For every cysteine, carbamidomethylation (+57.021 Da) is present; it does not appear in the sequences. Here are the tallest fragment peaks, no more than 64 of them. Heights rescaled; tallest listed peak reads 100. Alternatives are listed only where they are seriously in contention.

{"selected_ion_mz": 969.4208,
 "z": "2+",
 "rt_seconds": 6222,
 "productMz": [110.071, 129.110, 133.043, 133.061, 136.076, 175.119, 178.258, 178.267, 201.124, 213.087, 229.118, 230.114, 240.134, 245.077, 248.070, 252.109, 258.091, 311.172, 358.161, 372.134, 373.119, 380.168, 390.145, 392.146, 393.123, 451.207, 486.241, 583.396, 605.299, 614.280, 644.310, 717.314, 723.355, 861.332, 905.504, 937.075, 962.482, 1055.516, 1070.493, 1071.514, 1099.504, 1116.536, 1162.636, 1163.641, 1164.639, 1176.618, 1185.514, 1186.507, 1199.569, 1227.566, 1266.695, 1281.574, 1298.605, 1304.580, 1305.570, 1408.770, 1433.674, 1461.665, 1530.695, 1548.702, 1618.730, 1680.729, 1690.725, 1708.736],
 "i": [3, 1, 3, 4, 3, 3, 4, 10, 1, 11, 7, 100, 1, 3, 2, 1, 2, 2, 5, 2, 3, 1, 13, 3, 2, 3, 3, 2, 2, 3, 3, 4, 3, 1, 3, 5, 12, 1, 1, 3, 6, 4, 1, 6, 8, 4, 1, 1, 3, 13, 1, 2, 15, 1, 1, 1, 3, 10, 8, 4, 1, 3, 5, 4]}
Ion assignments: y1 +N (133.061), y2 +P (230.114), y3 +C (390.145), y11 (1304.580), y12^2 +E (717.314), b2 +ID (229.118), b3 +E (358.161), b9 (1099.504), b10 +Q (1227.566), b10^2 (614.280), b11 +A (1298.605), b12 +Y (1461.665), b13 +S (1548.702), b14 +C (1708.736), y2-NH3 (213.087), y3-H2O (372.134), y3-NH3 (373.119), y10-H2O (1185.514), y10-NH3 (1186.507), b11-NH3 (1281.574), b13-H2O (1530.695), b14-H2O (1690.725), a2 (201.124), a9 (1071.514), a10 (1199.569), a12 (1433.674), a14 (1680.729), internal-DE (245.077), internal-SC (248.070), internal-NH (252.109), internal-CP (258.091), internal-NHQ (380.168), internal-DEF (392.146), internal-NHQA (451.207), imm. H (110.071), imm. C(cam) (133.043), imm. Y (136.076)
Potential peptides:
  IDEFETINHQAYSCPN	0.99
Modified residues: only the fixed ones
Intensity explained: 75%
Bond coverage: 11 of 15
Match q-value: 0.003
Protein's organism: Rhizobium etli
Precursor neutral mass: 1936.827 Da
Cleavage: one end was not made by the enzyme
Residues the ladder does not order: I1-D2, T6-H9

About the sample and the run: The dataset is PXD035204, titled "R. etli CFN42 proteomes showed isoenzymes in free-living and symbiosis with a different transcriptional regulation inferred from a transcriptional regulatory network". This sample is of Rhizobium etli CFN 42 origin. Digested with trypsin. The mass spectrometer used was LTQ, with HCD as the fragmentation method.